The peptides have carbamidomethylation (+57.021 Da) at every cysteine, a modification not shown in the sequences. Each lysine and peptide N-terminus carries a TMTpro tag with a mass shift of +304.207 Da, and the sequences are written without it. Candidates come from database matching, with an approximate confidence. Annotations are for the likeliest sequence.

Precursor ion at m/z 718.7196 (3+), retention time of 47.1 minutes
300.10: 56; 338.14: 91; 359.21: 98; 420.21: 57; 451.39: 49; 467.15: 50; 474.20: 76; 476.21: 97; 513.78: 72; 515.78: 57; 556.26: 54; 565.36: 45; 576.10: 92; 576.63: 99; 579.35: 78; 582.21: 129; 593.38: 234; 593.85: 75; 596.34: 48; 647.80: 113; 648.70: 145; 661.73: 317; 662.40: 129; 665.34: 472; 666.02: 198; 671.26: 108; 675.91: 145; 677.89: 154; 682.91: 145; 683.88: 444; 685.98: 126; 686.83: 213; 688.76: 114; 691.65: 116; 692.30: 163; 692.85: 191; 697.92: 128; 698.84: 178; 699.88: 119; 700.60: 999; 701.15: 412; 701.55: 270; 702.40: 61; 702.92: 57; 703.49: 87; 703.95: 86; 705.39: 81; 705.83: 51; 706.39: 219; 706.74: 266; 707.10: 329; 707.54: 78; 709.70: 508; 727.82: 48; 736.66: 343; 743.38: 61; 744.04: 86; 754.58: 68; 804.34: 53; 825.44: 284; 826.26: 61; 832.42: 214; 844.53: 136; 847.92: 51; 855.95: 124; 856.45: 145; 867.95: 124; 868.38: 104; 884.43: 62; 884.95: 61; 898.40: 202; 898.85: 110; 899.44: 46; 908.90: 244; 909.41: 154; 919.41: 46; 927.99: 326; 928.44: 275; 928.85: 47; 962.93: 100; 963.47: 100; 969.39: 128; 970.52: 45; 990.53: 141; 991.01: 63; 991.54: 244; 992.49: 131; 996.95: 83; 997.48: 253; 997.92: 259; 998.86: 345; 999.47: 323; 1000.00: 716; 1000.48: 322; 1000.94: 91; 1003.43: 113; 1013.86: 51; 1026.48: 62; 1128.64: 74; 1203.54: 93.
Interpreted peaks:
y2 338.14
y3 467.15
y4 596.34
y6 804.34
y9 1003.43
y11 1203.54
y13++ 867.95
b1 420.21
b5++ 576.63
b8++ 675.91
b11++ 844.53
b12++ 908.90
b13++ 990.53
Proposed peptide: DKVAEGAAHAEEYR
Reliability: 90%
Modifications: only the fixed ones; Chemical formula: C81[13C]14H150N22[15N]4O30; Theoretical neutral mass: 2153.1362 Da; Share of listed intensity explained: 9%; Backbone bonds with an ion: 8 of 13; Protein match: Alanine-rich protein (KY5_1831c, A0A291Q559); Residues: 41-54; Organism: Streptomyces formicae; Measured neutral mass: 2153.137 Da; Order not shown by the fragments: K2-V3, A4-E5, G6-A8, H9-A10

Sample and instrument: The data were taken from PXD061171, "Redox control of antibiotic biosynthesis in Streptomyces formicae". Sample species: Streptomyces formicae. Experimental condition: material: whole-cell biomass; medium: SFM agar; time: 5 days growth. The peptides come from proteins digested with trypsin. Data were collected with CID fragmentation on Orbitrap Eclipse. Expect fragment mass errors of up to 0.5 m/z.